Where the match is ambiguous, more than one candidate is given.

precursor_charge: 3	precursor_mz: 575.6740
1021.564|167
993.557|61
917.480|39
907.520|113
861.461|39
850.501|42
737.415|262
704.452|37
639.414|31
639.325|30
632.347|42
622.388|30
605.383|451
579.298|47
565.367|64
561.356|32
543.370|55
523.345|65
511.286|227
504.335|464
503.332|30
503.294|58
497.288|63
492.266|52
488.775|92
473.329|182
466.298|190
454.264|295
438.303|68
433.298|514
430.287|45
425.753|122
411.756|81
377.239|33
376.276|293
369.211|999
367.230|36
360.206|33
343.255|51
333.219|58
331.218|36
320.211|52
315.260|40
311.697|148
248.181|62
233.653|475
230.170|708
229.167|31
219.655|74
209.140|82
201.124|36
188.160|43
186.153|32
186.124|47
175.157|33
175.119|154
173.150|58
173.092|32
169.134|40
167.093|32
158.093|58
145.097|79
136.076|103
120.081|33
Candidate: (tmt)-HVRDLGNVTAGK(tmt) (75%)
Measured neutral mass: 1724.000 Da
Assignments:
m/z 145.097: int(TA-CO)
m/z 173.092: int(TA)
m/z 233.653: b2++
m/z 311.697: b3++
m/z 360.206: b4-H2O++
m/z 367.230: b1+
m/z 369.211: b4++
m/z 376.276: y1+
m/z 425.753: b5++
m/z 433.298: y2+
m/z 438.303: a2+
m/z 454.264: b6++
m/z 466.298: b2+
m/z 504.335: y3+
m/z 511.286: b7++
m/z 605.383: y4+
m/z 622.388: b3+
m/z 704.452: y5+
m/z 737.415: b4+
m/z 850.501: b5+
m/z 907.520: b6+
m/z 1021.564: b7+

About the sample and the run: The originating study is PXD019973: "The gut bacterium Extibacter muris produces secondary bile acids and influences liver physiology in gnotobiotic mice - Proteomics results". organism=Mus musculus. The sample: material: liver. Cleavage enzyme: trypsin. Note that the instrument was Q Exactive HF.